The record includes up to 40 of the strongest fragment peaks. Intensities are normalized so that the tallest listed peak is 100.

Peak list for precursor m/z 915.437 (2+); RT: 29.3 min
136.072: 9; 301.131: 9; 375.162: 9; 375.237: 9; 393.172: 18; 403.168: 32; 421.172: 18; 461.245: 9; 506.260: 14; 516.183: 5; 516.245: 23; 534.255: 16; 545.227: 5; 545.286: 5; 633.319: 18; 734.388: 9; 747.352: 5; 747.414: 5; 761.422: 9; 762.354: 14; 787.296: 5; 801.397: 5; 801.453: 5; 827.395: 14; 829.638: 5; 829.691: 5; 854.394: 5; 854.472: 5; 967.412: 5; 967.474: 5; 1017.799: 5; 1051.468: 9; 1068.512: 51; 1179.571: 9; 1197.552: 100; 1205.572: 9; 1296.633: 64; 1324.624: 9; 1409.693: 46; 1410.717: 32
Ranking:
1. EAGYLVETSC[Carbamidomethyl]TIMDLK: fairly confident
Mods: carbamidomethylation on C10; Chemical formula: C78H128N18O28S2; Monoisotopic mass: 1828.8587 Da; Explained intensity: 66%; Cleavages seen: 6 of 15; Measured neutral mass: 1828.859 Da; Residues the ladder does not order: E1-Y4, S9-I12, M13-K16
Annotation: b4-H2O (403.168), b4 (421.172), y4 (506.260), b5-H2O (516.245), b5 (534.255), b6 (633.319), b7 (762.354), y8 (967.474), y9-NH3 (1051.468), y9 (1068.512), y10 (1197.552), y11 (1296.633), b12 (1324.624), y12 (1409.693)

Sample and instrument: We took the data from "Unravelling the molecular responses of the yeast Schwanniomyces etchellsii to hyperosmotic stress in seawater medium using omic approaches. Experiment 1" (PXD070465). Sample details: organism: Schwanniomyces etchellsii; strain: CECT 11406; material: yeast cells. Proteins were proteolysed with trypsin. The spectra were recorded on TripleTOF 6600+.